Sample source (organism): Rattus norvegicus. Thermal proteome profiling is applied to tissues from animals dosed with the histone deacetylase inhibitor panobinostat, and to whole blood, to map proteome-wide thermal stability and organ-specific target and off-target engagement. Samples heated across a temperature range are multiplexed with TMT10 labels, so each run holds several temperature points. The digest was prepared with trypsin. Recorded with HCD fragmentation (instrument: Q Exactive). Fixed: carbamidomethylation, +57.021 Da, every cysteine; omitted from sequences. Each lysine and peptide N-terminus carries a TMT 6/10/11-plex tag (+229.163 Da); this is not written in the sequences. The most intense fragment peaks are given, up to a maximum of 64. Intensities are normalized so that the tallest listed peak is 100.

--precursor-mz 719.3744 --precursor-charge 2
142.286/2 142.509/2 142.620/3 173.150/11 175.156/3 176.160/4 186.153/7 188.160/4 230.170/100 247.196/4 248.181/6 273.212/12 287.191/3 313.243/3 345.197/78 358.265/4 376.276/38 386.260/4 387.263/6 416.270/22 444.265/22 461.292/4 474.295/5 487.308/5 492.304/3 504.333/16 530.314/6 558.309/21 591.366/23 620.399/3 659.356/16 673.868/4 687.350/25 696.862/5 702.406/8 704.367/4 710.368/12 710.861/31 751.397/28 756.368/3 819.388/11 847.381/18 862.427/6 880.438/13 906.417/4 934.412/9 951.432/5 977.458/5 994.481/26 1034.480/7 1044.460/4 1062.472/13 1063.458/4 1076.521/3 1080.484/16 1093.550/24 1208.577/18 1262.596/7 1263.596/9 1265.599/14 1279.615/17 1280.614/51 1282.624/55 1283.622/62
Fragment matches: 230.17 whole tag | 345.20 b1 | 358.27 y1-H2O | 376.28 y1 | 416.27 a2 | 444.27 b2 | 487.31 y2-NH3 | 504.33 y2 | 530.31 a3 | 558.31 b3 | 591.37 y3 | 659.36 a4 | 687.35 b4 | 710.37 p-H2O++ | 710.86 p-NH3++ | 751.40 y4 | 819.39 a5 | 847.38 b5 | 862.43 y5-H2O | 880.44 y5 | 906.42 a6 | 934.41 b6 | 977.46 y6-NH3 | 994.48 y6 | 1034.48 a7 | 1044.46 b7-H2O | 1062.47 b7 | 1076.52 y7-NH3 | 1093.55 y7
Peptide matches:
  DVNECSQK | 99%
Molecular formula: C53[13C]8H102N14[15N]2O21S
Calculated monoisotopic mass: 1436.7335 Da
Precursor error: +0.5 ppm
Matched intensity: 61%
Cleavages seen: 7 of 7
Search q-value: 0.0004
Species: Rattus norvegicus
Observed mass: 1436.734 Da
Residues the ladder does not order: none